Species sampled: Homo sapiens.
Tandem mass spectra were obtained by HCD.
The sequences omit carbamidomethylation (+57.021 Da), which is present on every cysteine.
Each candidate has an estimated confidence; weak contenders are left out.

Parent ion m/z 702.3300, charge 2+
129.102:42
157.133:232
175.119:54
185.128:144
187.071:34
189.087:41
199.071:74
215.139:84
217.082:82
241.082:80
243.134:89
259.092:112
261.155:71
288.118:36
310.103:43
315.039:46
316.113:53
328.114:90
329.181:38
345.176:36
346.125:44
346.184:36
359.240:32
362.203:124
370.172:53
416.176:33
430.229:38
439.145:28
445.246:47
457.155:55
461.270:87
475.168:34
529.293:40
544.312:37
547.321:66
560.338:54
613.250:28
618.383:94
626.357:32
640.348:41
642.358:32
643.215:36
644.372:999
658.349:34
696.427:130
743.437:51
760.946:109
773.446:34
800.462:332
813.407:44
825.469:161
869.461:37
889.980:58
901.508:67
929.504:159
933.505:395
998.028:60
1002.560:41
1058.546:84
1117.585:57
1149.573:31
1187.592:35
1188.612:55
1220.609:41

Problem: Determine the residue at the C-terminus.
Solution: Arginine, symbol R.

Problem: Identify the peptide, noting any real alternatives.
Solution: ESEEEGVPSTAIR - 0.90

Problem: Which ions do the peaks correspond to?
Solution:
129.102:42 unassigned
157.133:232 int AI-CO
175.119:54 y1
185.128:144 int AI
187.071:34 int EG
189.087:41 a2
199.071:74 b2-H2O
215.139:84 unassigned
217.082:82 b2
241.082:80 int EE-H2O
243.134:89 unassigned
259.092:112 int EE
261.155:71 unassigned
288.118:36 unassigned
310.103:43 unassigned
315.039:46 unassigned
316.113:53 int EEG
328.114:90 b3-H2O
329.181:38 unassigned
345.176:36 unassigned
346.125:44 b3
346.184:36 unassigned
359.240:32 y3
362.203:124 unassigned
370.172:53 unassigned
416.176:33 unassigned
430.229:38 unassigned
439.145:28 unassigned
445.246:47 unassigned
457.155:55 b4-H2O
461.270:87 unassigned
475.168:34 b4
529.293:40 unassigned
544.312:37 unassigned
547.321:66 y5
560.338:54 unassigned
613.250:28 unassigned
618.383:94 unassigned
626.357:32 y6-H2O
640.348:41 unassigned
642.358:32 unassigned
643.215:36 b6-H2O
644.372:999 y6
658.349:34 unassigned
696.427:130 unassigned
743.437:51 y7
760.946:109 unassigned
773.446:34 unassigned
800.462:332 y8
813.407:44 unassigned
825.469:161 unassigned
869.461:37 unassigned
889.980:58 unassigned
901.508:67 unassigned
929.504:159 y9
933.505:395 unassigned
998.028:60 unassigned
1002.560:41 unassigned
1058.546:84 y10
1117.585:57 unassigned
1149.573:31 unassigned
1187.592:35 y11
1188.612:55 unassigned
1220.609:41 unassigned

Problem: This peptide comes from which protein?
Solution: Cyclin-dependent kinase 1 (CDK1, P06493), residues 38 to 50.

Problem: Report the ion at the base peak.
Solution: m/z 644.372 is assigned as y6, that is, the last 6 residues (PSTAIR), charge 1+.

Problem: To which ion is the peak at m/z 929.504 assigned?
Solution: m/z 929.504 corresponds to y9, i.e. the last 9 residues (EGVPSTAIR), charge 1+.

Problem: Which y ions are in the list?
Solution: y1, y3, y5, y6, y7, y8, y9, y10 and y11.